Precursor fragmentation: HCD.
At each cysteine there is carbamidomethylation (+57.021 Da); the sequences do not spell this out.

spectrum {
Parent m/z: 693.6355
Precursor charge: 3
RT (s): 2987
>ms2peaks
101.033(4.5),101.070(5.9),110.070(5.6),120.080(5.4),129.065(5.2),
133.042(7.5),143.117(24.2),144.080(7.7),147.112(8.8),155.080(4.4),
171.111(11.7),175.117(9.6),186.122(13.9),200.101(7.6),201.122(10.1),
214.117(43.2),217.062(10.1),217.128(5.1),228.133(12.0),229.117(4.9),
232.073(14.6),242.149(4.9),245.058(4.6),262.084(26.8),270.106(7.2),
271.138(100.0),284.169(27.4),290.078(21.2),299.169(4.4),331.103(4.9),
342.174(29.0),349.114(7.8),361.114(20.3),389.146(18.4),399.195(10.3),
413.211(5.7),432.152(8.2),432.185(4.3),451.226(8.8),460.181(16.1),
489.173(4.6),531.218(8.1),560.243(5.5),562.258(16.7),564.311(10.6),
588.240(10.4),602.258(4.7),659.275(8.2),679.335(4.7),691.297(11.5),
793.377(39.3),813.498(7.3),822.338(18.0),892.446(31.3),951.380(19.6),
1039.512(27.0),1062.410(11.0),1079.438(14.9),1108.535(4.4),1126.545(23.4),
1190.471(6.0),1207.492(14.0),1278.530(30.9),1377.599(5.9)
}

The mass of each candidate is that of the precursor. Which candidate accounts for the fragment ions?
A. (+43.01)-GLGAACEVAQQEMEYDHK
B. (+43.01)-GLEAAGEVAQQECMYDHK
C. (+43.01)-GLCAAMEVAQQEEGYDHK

Selected: A, (+43.01)-GLGAACEVAQQEMEYDHK. Matched b and y ion counts: 17 for A, 7 for B and 7 for C.

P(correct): 0.99
Peak identities:
  271.138 b3
  214.117 b2
  1278.530 y10
  342.174 b4
  284.169 y2
  262.084 internal-CE-CO
  143.117 internal-LG-CO
  290.078 internal-CE
  361.114 internal-ACE
  951.380 y7
  389.146 internal-CEV
  822.338 y6
  562.258 y4
  460.181 internal-ACEV
  1079.438 y8
  232.073 internal-AC
  1207.492 y9
  186.122 a2
  171.111 internal-LG
  691.297 y5
  1062.410 y8-NH3
  399.195 y3
  201.122 internal-EV-CO
  147.112 y1
  432.152 internal-AACE
  531.218 y8-H2O 2+
  200.101 y3 2+
  133.042 imm C(cam)
  1190.471 y9-NH3
  101.070 imm Q
  1377.599 y11
  413.211 b5
  110.070 imm H
  129.065 internal-GA
  229.117 internal-EV
  242.149 internal-LGA
  101.033 b1
  299.169 internal-VAQ